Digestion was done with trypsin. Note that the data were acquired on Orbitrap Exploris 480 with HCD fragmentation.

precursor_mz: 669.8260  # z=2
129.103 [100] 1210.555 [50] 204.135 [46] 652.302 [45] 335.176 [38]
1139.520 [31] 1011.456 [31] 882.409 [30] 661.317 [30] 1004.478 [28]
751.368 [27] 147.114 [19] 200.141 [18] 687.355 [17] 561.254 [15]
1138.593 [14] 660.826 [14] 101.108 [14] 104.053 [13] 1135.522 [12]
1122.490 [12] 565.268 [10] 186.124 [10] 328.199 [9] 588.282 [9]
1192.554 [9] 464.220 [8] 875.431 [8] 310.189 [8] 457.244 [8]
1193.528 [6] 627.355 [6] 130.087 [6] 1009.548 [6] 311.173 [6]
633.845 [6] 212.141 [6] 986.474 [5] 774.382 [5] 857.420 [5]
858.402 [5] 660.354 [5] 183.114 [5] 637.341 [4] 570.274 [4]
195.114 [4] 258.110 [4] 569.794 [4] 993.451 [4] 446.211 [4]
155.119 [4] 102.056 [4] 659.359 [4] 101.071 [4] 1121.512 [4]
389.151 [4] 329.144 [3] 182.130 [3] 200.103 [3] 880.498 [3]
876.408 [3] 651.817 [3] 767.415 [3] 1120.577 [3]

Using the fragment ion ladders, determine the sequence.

The precursor's neutral mass is 1337.637 Da, given m/z 669.8260 and charge 2+.

y ions in order from the C-terminus, measured from water plus a proton (19.018):
y1 147.114: +128.096 = K
y2 204.135: +57.021 = G
y3 335.176: +131.041 = M
y4 464.220: +129.044 = E
y5 565.268: +101.048 = T
y6 652.302: +87.034 = S
y7 751.368: +99.066 = V
y8 882.409: +131.041 = M
y9 1011.456: +129.047 = E
y10 1139.520: +128.064 = Q
y11 1210.555: +71.035 = A
From the last y ion to the whole peptide (MH+): 128.09 = K

Series: b; read from: N-terminus; start: a proton (1.007):
b2 200.141: +199.134 = a gap that may be A + K (this step gives no order)
b3 328.199: +128.058 = Q
b4 457.244: +129.045 = E
b5 588.282: +131.038 = M
b6 687.355: +99.073 = V
b7 774.382: +87.027 = S
b8 875.431: +101.049 = T
b9 1004.478: +129.047 = E
b10 1135.522: +131.044 = M
b11 1192.554: +57.032 = G
(MH+ - H2O) less the final b ion: 128.08 = K

Spectrum assigned to KAQEMVSTEMGK (calc. 1337.632 Da).

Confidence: confident
Annotated peaks: 101.071 (immonium Q); 101.108 (a1); 102.056 (immonium E); 104.053 (immonium M); 129.103 (y1-18); 130.087 (y1-17); 147.114 (y1); 182.130 (b2-18); 183.114 (b2-17); 186.124 (y2-18); 200.103 (int AQ); 200.141 (b2); 204.135 (y2); 258.110 (int QE); 310.189 (b3-18); 311.173 (b3-17); 328.199 (b3); 335.176 (y3); 389.151 (int QEM); 446.211 (y4-18); 457.244 (b4); 464.220 (y4); 561.254 (y10-18(2+)); 565.268 (y5); 570.274 (b5-18); 588.282 (b5); 652.302 (y6); 659.359 (a6); 660.826 (precursor-18(2+)); 661.317 (precursor-17(2+)); 687.355 (b6); 751.368 (y7); 774.382 (b7); 857.420 (b8-18); 858.402 (b8-17); 875.431 (b8); 882.409 (y8); 986.474 (b9-18); 993.451 (y9-18); 1004.478 (b9); 1011.456 (y9); 1121.512 (y10-18); 1122.490 (y10-17); 1135.522 (b10); 1139.520 (y10); 1192.554 (b11); 1193.528 (y11-17); 1210.555 (y11)